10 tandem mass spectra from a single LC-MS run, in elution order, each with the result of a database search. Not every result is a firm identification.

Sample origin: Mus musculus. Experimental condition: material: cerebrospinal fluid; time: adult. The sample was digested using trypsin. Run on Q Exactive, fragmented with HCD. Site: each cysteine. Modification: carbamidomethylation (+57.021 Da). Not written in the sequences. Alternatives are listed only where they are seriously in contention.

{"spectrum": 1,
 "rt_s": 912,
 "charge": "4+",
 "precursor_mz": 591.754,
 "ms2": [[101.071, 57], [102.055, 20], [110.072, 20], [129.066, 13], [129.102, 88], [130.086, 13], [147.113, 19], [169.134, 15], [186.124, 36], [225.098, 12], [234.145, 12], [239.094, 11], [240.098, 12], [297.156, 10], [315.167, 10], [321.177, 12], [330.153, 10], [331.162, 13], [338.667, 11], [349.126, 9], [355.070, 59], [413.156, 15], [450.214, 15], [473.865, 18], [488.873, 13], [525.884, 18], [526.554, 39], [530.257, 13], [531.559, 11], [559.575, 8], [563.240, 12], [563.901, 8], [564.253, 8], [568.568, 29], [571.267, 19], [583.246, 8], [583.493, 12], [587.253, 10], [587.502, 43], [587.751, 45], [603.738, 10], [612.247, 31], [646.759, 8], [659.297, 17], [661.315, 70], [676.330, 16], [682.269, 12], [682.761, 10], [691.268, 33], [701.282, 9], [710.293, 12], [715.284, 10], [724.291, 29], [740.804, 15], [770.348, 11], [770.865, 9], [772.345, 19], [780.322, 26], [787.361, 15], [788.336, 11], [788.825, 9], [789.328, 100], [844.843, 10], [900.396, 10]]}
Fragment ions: y1+ +K 147.11, y2+ +S 234.15, y3+ +S 321.18, y6+ +PNE 661.32, y6++ 331.16, y10++ 571.27, y12++ +SD(+37.95) 691.27, y13++ +V 740.80, y14++ +P 789.33, y14+++ 526.55, b2+ +GK 186.12, b3+ +E 315.17, b5+ +SQ 530.26, b6+ +E 659.30, b6++ 330.15, b7+ +Q 787.36, b11++ 612.25, b13++ +SH 724.29, b14+++ +Q 525.88, b15+++ +Q 568.57, y1-H2O+ 129.10, y1-NH3+ 130.09, y7-NH3+ 772.35, y12-H2O++ 682.27, y12-NH3++ 682.76, y14-H2O++ 780.32, y15-NH3++ 844.84, b3-H2O+ 297.16, b11-NH3++ 603.74, b12-H2O++ 646.76, b13-H2O++ 715.28, parent-H2O++++ 587.25, parent-NH3++++ 587.50, internal SH 225.10, immonium Q 101.07, immonium E 102.06, immonium H 110.07, parent-NH3++++ isotope 587.75
Leading candidate: GKESQEQPVSDSHQQPNESSK, carrying a calcium ion in place of two protons (+37.947 Da) at an undetermined site, probable, 90%
Protein match: SPARC-like protein 1 (Sparcl1, P70663)
Location: 152-172

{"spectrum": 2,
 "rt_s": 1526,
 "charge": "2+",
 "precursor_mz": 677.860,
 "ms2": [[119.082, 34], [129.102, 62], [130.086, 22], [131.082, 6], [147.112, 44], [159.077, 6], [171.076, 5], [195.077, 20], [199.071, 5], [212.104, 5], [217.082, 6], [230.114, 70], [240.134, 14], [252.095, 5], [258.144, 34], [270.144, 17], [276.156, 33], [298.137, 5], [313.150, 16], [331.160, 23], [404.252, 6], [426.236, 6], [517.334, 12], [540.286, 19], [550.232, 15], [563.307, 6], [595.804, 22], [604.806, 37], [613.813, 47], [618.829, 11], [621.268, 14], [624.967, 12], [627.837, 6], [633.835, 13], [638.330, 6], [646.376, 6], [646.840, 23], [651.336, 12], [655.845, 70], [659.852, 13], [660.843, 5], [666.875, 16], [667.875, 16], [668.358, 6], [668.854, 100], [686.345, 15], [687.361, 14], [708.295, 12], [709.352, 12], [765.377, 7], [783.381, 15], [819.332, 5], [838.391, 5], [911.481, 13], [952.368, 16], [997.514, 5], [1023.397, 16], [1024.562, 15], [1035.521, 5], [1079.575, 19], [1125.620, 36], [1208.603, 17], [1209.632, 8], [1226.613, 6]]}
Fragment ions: y1+ +K 147.11, y2+ +E 276.16, y3+ +K 404.25, y4+ +L 517.33, y5+ +E(+21.98) 668.36, y6+ +D 783.38, y7+ +K 911.48, y8+ +L 1024.56, y9+ +T 1125.62, y9++ 563.31, b2+ +TQ 230.11, b3+ +T 331.16, b6+ +LKD 687.36, b7+ +E(+21.98) 838.39, b9+ +LK 1079.58, b9++ 540.29, b10+ +E 1208.60, b10++ 604.81, y1-H2O+ 129.10, y1-NH3+ 130.09, y2-H2O+ 258.14, y5-NH3+ 651.34, y6-H2O+ 765.38, y10-NH3++ 618.83, b2-H2O+ 212.10, b3-H2O+ 313.15, b4-H2O+ 426.24, b10-H2O++ 595.80, parent-H2O++ 668.85
Leading candidate: TQTLKDELKEK and a sodium ion in place of a proton (+21.982 Da), position not fixed by the fragments, probable, 90%
Protein match: Prostaglandin-H2 D-isomerase (Ptgds, O09114)
Location: 152-162

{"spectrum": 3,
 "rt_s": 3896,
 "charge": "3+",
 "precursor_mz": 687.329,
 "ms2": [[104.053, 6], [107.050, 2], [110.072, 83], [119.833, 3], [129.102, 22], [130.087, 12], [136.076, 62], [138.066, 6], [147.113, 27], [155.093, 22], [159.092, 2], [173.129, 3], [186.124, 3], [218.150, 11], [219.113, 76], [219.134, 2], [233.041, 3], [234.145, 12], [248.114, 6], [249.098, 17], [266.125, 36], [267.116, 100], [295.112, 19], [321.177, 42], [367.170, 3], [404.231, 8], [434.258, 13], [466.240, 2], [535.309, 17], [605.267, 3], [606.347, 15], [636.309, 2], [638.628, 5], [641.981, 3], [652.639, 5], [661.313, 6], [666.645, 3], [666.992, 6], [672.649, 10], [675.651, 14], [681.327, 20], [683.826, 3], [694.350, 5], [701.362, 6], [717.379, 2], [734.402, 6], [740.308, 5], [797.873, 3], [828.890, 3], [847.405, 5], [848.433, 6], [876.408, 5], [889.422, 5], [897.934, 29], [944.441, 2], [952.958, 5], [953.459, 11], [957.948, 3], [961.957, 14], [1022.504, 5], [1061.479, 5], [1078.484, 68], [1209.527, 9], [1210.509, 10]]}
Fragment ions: y1+ +K 147.11, y2+ +A 218.15, y3+ +W 404.23, y6+ +PAE 701.36, y12++ 683.83, y14++ +LD 797.87, y15++ +V 847.41, y16++ +T 897.93, y17++ +Q 961.96, b2+ +HQ 266.13, b3+ +T 367.17, b4+ +V 466.24, b6+ +LD 694.35, b15++ 828.89, y1-H2O+ 129.10, y1-NH3+ 130.09, y16-NH3++ 889.42, y17-H2O++ 952.96, y17-NH3++ 953.46, b2-H2O+ 248.11, b2-NH3+ 249.10, parent-H2O+++ 681.33, immonium H 110.07, immonium W 159.09
Leading candidate: HQTVLDNTEGKNPAEWAK + a sodium ion in place of a proton (+21.982 Da) (site open), probable, 90%

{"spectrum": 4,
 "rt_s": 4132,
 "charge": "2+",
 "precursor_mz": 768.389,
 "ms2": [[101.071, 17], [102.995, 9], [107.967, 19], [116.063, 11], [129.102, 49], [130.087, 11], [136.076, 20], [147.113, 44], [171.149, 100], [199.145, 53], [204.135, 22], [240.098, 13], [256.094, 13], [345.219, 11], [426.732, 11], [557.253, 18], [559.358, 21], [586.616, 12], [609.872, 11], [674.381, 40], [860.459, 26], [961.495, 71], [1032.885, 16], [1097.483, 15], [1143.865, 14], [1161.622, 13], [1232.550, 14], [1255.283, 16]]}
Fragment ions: y1+ +K 147.11, y2+ +G 204.14, y5+ +NLK 559.36, y6+ +N(+0.98) 674.38, y7+ +W 860.46, y8+ +T 961.50, y10+ +SI 1161.62, y1-H2O+ 129.10, y1-NH3+ 130.09, b3-H2O+ 256.09, b6-H2O+ 557.25
Leading candidate: ASDTSITWN(+0.98)NLKGK, probable, 95%

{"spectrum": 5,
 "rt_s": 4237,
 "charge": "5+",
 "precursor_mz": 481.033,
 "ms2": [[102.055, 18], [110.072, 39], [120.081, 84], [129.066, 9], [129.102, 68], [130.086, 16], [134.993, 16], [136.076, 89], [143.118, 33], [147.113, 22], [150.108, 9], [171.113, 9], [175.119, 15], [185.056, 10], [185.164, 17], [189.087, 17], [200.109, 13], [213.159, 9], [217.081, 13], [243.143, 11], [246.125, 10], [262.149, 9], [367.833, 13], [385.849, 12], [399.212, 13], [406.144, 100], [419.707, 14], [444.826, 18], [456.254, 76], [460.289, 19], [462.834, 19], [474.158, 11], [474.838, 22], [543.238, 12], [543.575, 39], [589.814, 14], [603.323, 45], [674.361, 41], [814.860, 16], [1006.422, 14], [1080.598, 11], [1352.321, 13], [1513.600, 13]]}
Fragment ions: y1+ +R 175.12, y2+ +S 262.15, y3+ +H 399.21, y3++ 200.11, y9+ 1006.42, y14+++ 543.24, b4+ 456.25, b5+ +F 603.32, b6+ +A 674.36, internal AV-CO 143.12, internal AV 171.11, internal SE-CO 189.09, internal SE 217.08, internal NK 243.14, immonium E 102.06, immonium H 110.07, immonium F 120.08, immonium Y 136.08, y14+++ isotope 543.58
Leading candidate: RALDFAVSEYNKGSNDAYHSR via the M+1 peak, probable, 85%
Protein match: Cystatin-C (Cst3, P21460)
Location: 45-65

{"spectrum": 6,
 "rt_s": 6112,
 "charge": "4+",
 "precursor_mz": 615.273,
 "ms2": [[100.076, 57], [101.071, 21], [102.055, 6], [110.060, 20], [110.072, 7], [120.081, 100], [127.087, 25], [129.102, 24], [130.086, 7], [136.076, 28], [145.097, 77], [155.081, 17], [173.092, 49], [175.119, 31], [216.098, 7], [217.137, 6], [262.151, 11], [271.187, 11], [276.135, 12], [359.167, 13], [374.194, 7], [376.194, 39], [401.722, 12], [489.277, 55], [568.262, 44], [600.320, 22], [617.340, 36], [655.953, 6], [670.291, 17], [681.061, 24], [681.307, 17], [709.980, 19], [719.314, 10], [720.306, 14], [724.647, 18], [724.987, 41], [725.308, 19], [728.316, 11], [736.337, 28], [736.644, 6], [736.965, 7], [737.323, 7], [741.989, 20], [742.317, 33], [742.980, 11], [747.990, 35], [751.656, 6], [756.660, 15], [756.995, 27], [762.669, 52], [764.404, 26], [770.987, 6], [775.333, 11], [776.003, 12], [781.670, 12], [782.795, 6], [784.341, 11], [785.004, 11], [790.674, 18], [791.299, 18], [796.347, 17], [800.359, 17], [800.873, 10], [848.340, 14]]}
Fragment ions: y1+ +R 175.12, y2+ +S 262.15, y3+ +N 376.19, y4+ +I 489.28, y5+ +Q 617.34, y6+ +F 764.40, y17+++ 670.29, y18+++ +Y 724.65, y19+++ +N 762.67, y20+++ +T 796.35, b2+ +AT 173.09, b14++ 791.30, y3-NH3+ 359.17, y6-NH3++ 374.19, b2-H2O+ 155.08, a2+ 145.10, internal TN 216.10, internal FQ 276.14, immonium Q 101.07, immonium F 120.08, immonium Y 136.08, y18+++ isotope 724.99
Leading candidate: ATNYNRGDQSTDYGIFQINSR with a calcium ion in place of two protons (+37.947 Da); the site is not settled, probable, 90%
Protein match: Lysozyme C-2 (Lyz2, P08905)
Location: 60-80

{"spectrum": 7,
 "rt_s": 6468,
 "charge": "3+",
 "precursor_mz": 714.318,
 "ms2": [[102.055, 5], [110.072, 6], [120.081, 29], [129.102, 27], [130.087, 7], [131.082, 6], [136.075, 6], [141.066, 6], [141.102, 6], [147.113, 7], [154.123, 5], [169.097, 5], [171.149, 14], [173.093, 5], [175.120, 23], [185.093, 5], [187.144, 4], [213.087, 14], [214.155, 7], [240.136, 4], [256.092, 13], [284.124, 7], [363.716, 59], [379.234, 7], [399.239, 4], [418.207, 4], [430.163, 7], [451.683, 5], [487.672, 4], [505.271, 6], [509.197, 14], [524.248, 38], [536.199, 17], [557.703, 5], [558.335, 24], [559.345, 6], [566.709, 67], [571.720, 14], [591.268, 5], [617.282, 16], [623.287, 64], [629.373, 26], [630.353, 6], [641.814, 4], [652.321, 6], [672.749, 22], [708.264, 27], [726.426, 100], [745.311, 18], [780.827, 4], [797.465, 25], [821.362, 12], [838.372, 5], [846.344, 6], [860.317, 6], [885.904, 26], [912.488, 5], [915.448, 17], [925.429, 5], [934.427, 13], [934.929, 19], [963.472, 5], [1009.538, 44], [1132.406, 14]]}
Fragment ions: y1+ +R 175.12, y5+ 558.34, y6+ +A 629.37, y7+ +P 726.43, y7++ 363.72, y8+ +A 797.47, y8++ 399.24, y9+ +D 912.49, y10+ +P 1009.54, y10++ 505.27, y14++ 745.31, y15++ +A 780.83, y17++ +PL 885.90, y18++ +P 934.43, y18+++ 623.29, b7+ 652.32, b11+ 1132.41, y18-H2O++ 925.43, b2-H2O+ 141.07, b3-H2O+ 256.09, a2+ 131.08, internal AP-CO 141.10, internal AP 169.10, internal DP-CO 185.09, internal DP 213.09, internal APA 240.14, internal PDA 284.12, internal PPLA 379.23, y18++ isotope 934.93
Leading candidate: ASDPPLAPDDDPDAPAAQLAR + a calcium ion in place of two protons (+37.947 Da) (site open), probable, 90%
Protein match: ProSAAS (Pcsk1n, Q9QXV0)
Location: 118-138

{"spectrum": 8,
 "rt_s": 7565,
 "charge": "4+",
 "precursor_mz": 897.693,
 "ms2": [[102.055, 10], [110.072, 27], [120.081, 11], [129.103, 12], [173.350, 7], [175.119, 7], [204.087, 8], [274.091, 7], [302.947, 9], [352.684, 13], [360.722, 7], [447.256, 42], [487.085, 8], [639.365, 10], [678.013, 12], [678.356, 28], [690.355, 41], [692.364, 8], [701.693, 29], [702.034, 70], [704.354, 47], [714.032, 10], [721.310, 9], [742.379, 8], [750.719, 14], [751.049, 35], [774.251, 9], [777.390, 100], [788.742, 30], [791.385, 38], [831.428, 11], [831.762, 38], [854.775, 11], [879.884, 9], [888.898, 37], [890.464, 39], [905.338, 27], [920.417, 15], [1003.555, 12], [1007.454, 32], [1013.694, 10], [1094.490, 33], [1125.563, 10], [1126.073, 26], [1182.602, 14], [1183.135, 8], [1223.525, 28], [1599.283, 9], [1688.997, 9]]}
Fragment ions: y1+ +R 175.12, y6+ 704.35, y6++ 352.68, y7+ +S 791.39, y8+ +E 920.42, y9+ +S 1007.45, y10+ +S 1094.49, y11+ +E 1223.53, b12++ 639.37, b19+++ 678.36, b20+++ +A 702.03, b21++ +F 1126.07, b21+++ 751.05, b22++ +L 1182.60, b22+++ 788.74, b23+++ +E 831.76, immonium E 102.06, immonium H 110.07, immonium F 120.08
Leading candidate: LGVNKIPAAYHLVSQ(+0.98)GHMDAFLESSESPTETTR via the M+1 peak, possible, 50%; else LGVN(+0.98)KIPAAYHLVSQGHMDAFLESSESPTETTR via the M+1 peak, unlikely, 35%
Protein match: Alpha-2-macroglobulin-P (A2m, Q6GQT1)
Location: 700-732

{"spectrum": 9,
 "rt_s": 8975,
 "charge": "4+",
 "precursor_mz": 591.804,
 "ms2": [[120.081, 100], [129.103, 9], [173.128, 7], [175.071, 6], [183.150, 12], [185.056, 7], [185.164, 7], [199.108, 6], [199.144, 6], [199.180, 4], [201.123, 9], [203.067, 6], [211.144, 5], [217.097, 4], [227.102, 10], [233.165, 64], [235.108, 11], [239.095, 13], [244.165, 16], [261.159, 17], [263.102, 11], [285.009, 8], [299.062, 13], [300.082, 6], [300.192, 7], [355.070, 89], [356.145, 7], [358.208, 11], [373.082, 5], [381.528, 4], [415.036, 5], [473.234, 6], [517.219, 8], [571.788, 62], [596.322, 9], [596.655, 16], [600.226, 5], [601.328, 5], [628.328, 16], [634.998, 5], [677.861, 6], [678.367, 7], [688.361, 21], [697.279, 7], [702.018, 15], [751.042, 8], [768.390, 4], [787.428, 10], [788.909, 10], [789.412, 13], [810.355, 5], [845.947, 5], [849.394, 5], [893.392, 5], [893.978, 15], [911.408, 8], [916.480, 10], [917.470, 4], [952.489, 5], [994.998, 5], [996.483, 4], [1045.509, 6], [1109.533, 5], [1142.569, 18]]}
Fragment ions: y2+ +PK 244.17, y3+ +N 358.21, y4+ +D 473.23, y5+ +K 601.33, y6+ +S 688.36, y7+ +V 787.43, y8+ +E 916.48, y9+ +E 1045.51, y10+ +P 1142.57, y10++ 571.79, y10+++ 381.53, y11++ +L 628.33, y12++ +V 677.86, y18++ 995.00, y19+++ +D 702.02, y20+++ +F 751.04, b2+ +LF 261.16, b5+ +DSD(+21.98) 600.23, b6+ +P 697.28, b7+ +I 810.36, b8+ +T 911.41, b10+ +VV 1109.53, y1-H2O+ 129.10, b8-H2O+ 893.39, a2+ 233.17, internal TV-CO 173.13, internal DS-CO 175.07, internal PI-CO 183.15, internal DS-H2O 185.06, internal PE-CO 199.11, internal VV 199.14, internal TV 201.12, internal DS 203.07, internal PI 211.14, internal PE 227.10, internal FD-CO 235.11, internal FD 263.10, internal TVV 300.19, internal PEE 356.15, immonium F 120.08, y12++ isotope 678.37
Leading candidate: LFDSDPITVVLPEEVSKDNPK with a sodium ion in place of a proton (+21.982 Da); the site is not settled, probable, 90%
Protein match: Clusterin (Clu, Q06890)
Location: 408-428

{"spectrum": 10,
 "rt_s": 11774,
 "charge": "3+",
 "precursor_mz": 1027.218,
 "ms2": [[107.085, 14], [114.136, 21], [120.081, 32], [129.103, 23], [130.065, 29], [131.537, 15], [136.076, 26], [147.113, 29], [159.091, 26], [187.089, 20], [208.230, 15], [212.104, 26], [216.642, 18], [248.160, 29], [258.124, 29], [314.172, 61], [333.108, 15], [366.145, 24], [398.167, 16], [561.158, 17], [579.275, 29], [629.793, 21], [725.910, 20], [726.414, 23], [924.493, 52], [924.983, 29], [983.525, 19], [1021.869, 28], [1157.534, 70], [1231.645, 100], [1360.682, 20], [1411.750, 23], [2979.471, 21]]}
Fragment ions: y1+ +K 147.11, y2+ +T 248.16, y13++ 725.91, y17++ 924.49, b2+ +AW 258.12, b9+ 983.53, b11+ +TF 1231.65, y1-H2O+ 129.10, internal AEI 314.17, internal PNAD 398.17, immonium F 120.08, immonium W 159.09, y13++ isotope 726.41
Leading candidate: AWAVARLSQTFPNADFAEITKLATDLTK via the M+1 peak, possible, 55%